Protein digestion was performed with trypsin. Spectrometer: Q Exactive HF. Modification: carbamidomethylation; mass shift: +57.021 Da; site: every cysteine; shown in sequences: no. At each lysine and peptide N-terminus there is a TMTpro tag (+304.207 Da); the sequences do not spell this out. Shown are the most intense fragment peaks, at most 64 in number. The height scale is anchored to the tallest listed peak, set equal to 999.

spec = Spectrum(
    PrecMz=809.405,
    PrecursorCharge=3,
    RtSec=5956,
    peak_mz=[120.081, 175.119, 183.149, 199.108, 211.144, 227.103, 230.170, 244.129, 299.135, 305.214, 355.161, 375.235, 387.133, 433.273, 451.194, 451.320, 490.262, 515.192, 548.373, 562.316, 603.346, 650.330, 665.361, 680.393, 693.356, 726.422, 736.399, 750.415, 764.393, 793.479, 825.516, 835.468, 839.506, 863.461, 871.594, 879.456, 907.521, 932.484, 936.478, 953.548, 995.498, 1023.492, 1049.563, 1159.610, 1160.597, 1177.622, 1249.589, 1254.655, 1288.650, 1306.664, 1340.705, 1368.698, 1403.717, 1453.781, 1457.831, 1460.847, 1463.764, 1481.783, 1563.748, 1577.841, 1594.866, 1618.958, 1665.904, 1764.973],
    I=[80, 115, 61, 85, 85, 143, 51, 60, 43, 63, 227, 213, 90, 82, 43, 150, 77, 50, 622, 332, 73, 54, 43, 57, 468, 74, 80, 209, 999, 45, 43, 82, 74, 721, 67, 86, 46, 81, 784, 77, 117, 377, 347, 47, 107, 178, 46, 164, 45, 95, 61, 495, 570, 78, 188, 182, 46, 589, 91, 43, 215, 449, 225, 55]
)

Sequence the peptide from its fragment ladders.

Precursor record: m/z 809.405 | charge 3+ | neutral mass 2425.193 Da.

y-ion ladder, read starting at the C-terminus, from H2O plus a proton (19.018):
y1 175.119: +156.101 = R
y3 375.235: +200.116 = possibly L/I + S, or T + V
y4 490.262: +115.027 = D
y5 603.346: +113.084 = L/I
y6 750.415: +147.069 = F
y7 879.456: +129.041 = E
y8 936.478: +57.022 = G
y9 1049.563: +113.085 = L/I
y10 1177.622: +128.059 = Q
y11 1306.664: +129.042 = E
y12 1403.717: +97.053 = P
y13 1563.748: +160.031 = C(+57.02)
The gap from the last y ion to the whole peptide (MH+) is 862.45, which corresponds to residues left unassigned

Reading from the N-terminal end, the b series starts at a proton (1.007):
b1 433.273: +432.266 = Q with the terminal +304.21
b2 562.316: +129.043 = E
b3 693.356: +131.040 = M
b4 764.393: +71.037 = A
b5 863.461: +99.068 = V
b6 1023.492: +160.031 = C(+57.02)
b8 1249.589: +226.097 = possibly E + P

So far the sequence reads QEMAVCPEQLGEFLD(200.116 Da)R, with masses in place of the unread parts. Any L could be I.

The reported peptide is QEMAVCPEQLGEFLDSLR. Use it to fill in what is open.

200.116 = SL (calculated 200.116)
Calculated mass 2425.194 Da; observed 2425.193 Da.

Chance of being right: 99%
Marked peaks: 120.08: imm. F, 175.12: y1, 199.11: internal PE-CO, 227.10: internal PE, 305.21: whole tag, 355.16: internal PEQ, 375.24: y3, 387.13: internal CPE, 433.27: b1, 490.26: y4, 515.19: internal CPEQ, 562.32: b2, 603.35: y5, 665.36: a3, 693.36: b3, 736.40: a4, 750.42: y6, 764.39: b4, 835.47: a5, 863.46: b5, 879.46: y7, 936.48: y8, 995.50: a6, 1023.49: b6, 1049.56: y9, 1159.61: y10-H2O, 1160.60: y10-NH3, 1177.62: y10, 1249.59: b8, 1288.65: y11-H2O, 1306.66: y11, 1403.72: y12, 1563.75: y13